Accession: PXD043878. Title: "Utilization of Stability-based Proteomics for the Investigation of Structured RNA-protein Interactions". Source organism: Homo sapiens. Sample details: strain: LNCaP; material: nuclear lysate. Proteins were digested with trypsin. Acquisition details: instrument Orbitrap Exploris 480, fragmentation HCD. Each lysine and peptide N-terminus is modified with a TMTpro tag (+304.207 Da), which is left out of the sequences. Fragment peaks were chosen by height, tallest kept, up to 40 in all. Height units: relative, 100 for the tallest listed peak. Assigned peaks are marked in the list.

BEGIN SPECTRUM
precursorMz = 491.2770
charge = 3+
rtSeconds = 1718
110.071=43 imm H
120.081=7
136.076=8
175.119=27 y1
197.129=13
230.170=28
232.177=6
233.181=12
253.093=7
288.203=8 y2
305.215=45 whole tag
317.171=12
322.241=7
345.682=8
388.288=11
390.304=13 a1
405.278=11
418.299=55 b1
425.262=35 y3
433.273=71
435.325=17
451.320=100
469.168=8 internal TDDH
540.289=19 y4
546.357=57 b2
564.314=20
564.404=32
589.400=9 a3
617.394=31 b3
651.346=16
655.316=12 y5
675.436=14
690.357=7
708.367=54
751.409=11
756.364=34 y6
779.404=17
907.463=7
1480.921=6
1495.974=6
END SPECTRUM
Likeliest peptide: LQAVTDDHIR
How sure: near certain
PTMs: only the fixed ones
Monoisotopic mass: 1470.8115 Da
Precursor error: -1.6 ppm
Share of listed intensity explained: 44%
Protein match: Flavin reductase (NADPH) (BLVRB, P30043)
Position in protein: 125-134
Observed mass: 1470.809 Da
Residues the ladder does not order: none